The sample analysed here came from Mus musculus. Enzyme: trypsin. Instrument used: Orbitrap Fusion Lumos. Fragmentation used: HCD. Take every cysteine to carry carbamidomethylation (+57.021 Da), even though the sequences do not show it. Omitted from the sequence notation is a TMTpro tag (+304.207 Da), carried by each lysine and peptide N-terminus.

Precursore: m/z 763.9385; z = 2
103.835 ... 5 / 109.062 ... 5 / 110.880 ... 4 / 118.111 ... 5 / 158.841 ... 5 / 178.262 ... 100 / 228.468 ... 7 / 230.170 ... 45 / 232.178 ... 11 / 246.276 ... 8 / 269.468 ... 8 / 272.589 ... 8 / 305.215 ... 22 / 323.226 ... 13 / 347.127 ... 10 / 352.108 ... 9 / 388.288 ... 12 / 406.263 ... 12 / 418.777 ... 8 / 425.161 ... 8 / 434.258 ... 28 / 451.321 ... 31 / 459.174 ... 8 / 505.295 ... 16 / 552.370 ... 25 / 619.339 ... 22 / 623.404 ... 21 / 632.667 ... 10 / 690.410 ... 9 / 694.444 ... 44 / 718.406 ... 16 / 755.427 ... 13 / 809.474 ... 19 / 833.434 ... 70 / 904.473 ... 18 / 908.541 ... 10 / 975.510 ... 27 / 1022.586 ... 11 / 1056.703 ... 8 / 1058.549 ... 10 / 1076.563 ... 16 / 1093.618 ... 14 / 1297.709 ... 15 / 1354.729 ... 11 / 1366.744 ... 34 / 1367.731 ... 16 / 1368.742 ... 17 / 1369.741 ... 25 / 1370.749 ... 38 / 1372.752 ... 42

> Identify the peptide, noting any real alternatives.
- EANVDAATK	0.99

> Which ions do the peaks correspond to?
451.321  y1
552.370  y2
623.404  y3
694.444  y4
809.474  y5
908.541  y6
1022.586  y7
1093.618  y8
434.258  b1
505.295  b2
619.339  b3
718.406  b4
833.434  b5
904.473  b6
975.510  b7
1076.563  b8
1058.549  b8-H2O
406.263  a1
690.410  a4
755.427  precursor-NH3^2
305.215  intact tag

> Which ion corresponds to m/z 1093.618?
m/z 1093.618 represents y8, namely the last 8 residues (ANVDAATK), charge 1+.

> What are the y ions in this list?
y1, y2, y3, y4, y5, y6, y7 and y8.

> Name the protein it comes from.
Ankyrin-3 (Ank3, G5E8K5), residues 80 to 88.